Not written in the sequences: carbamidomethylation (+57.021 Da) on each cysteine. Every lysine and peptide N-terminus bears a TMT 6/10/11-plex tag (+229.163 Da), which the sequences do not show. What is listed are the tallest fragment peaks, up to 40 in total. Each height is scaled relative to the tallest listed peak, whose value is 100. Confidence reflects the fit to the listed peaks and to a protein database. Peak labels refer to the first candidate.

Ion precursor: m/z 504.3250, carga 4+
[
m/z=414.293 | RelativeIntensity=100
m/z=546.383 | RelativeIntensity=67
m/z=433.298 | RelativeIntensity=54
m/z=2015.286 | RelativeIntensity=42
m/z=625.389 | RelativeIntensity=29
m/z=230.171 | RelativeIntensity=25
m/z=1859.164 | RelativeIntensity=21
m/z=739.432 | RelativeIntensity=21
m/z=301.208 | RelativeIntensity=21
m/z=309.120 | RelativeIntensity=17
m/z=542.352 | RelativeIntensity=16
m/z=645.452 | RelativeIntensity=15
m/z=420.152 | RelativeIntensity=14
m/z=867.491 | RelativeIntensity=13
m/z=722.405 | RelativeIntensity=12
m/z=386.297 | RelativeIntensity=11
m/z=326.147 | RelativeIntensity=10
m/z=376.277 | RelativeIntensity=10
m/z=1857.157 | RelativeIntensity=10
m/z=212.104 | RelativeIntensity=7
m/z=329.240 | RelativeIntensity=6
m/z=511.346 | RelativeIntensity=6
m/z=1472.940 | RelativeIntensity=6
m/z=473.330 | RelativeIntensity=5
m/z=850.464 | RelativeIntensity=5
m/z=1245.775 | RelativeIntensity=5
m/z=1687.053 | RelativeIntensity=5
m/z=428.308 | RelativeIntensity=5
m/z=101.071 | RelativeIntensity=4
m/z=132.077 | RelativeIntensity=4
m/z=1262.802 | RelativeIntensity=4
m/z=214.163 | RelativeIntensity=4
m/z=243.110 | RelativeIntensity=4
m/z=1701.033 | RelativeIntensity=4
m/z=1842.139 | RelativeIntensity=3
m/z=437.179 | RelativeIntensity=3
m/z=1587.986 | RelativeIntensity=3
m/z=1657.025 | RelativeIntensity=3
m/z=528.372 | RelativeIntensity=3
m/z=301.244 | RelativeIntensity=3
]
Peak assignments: 376.277 y1+ +K, 473.330 y2+ +P, 1262.802 y6+, 1472.940 y8+ +PL, 329.240 b1+ +V, 428.308 b2+ +V, 542.352 b3+ +N, 1245.775 y6-NH3+, 301.244 a1+, 230.171 whole tag
Proposed peptide: VVNPLFEKRPK (prob. 0.90)
Modifications: only the fixed ones | Elemental formula: C86[13C]12H163N20[15N]3O21 | Theoretical neutral mass: 2013.2708 Da | Intensity explained: 14% | Cleavages seen: 6 of 10 | Protein match: Large ribosomal subunit protein eL8 (RPL7A, P62424) | Protein positions: 27-37 | Precursor neutral mass: 2013.271 Da

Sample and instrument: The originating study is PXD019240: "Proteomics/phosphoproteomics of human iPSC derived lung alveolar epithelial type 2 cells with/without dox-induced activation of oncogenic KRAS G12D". Taxon: Homo sapiens. Proteins were digested with trypsin. Run on Q Exactive HF-X. Fragment m/z values are singly charged equivalents where a charge could be assigned, and as recorded otherwise.